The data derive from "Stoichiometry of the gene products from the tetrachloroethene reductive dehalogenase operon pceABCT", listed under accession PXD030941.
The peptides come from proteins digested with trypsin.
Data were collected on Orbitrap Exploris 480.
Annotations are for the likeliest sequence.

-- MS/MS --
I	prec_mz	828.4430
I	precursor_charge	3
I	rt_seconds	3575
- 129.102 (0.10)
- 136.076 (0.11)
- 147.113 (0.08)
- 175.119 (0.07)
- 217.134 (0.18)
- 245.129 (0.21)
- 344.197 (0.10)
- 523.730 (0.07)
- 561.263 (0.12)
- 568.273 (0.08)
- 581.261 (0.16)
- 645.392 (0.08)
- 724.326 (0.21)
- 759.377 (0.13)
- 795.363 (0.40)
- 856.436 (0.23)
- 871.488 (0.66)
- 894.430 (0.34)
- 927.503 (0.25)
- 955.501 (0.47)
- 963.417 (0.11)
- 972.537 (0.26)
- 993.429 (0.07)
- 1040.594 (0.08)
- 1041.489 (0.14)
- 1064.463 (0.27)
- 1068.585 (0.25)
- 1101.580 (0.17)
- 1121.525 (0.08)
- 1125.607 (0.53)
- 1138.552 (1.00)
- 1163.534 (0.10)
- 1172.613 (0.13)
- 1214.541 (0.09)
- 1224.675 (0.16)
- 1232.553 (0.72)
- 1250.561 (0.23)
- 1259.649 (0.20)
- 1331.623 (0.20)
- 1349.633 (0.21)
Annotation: y1 = 147.113 | y6 = 645.392 | y8 = 871.488 | y9 = 972.537 | y10 = 1101.580 | y11 = 1172.613 | y12 = 1259.649 | b7 = 759.377 | b8 = 856.436 | b9 = 955.501 | b10 = 1068.585 | b11 = 1125.607 | b12 = 1224.675 | y1-18 = 129.102 | b2-18 = 245.129 | a9 = 927.503 | a10 = 1040.594 | immonium Y = 136.076
Likeliest peptide: VYREPGGPVLGVSAETPEGTINIK
Confidence in the match: firm, 99%
Lower-ranked matches: none found
Mods: none | Theoretical neutral mass: 2482.3068 Da | Error: +0.2 ppm | Matched intensity: 45% | Backbone bonds with an ion: 12 of 23 | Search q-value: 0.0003 | Neutral mass: 2482.307 Da | Stretches of unproven order: V1-G7, P17-E18, G19-I23